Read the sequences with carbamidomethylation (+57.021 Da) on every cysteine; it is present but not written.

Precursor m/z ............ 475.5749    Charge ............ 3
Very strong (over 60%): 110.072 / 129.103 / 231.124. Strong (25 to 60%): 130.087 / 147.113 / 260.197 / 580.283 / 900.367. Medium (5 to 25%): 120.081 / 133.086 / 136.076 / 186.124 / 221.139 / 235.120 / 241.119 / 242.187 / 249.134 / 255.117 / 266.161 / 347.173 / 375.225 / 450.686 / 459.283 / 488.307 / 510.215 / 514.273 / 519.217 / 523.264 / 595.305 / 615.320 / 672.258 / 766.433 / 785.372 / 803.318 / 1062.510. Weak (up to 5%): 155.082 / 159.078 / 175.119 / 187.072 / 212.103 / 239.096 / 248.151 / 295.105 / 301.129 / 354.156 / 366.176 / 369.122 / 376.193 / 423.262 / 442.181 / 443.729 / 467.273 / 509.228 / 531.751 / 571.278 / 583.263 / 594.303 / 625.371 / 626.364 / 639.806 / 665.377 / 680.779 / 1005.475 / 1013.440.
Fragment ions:
m/z 147.11: y1
m/z 260.20: y2
m/z 375.23: y3
m/z 488.31: y4
m/z 625.37: y5
m/z 1005.48: y8
m/z 1062.51: y9
m/z 531.75: y9++
m/z 580.28: y10++
m/z 266.16: b2
m/z 583.26: b10++
m/z 639.81: b11++
m/z 129.10: y1-H2O
m/z 130.09: y1-NH3
m/z 242.19: y2-H2O
m/z 571.28: y10-H2O++
m/z 248.15: b2-H2O
m/z 249.13: b2-NH3
m/z 155.08: PG internal
m/z 212.10: PGG internal
m/z 235.12: HP internal
m/z 366.18: HID internal
m/z 672.26: PGGYCH internal
m/z 110.07: immonium H
m/z 136.08: immonium Y
Proposed peptide: KHPGGYCHIDLK
Confidence in the match: confident, 99%
Mods: only the fixed ones | Formula: C63H97N19O17S | Share of listed intensity explained: 58% | Bond coverage: 8 of 11 | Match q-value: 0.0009 | Protein: Peptide methionine sulfoxide reductase MsrA/MsrB (msrAB, Q9ZMK8) | Location: 178-189 | Organism: Helicobacter pylori

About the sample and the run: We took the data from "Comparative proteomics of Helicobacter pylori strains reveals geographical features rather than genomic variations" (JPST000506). The sample: organism: Helicobacter pylori. The digestion used trypsin.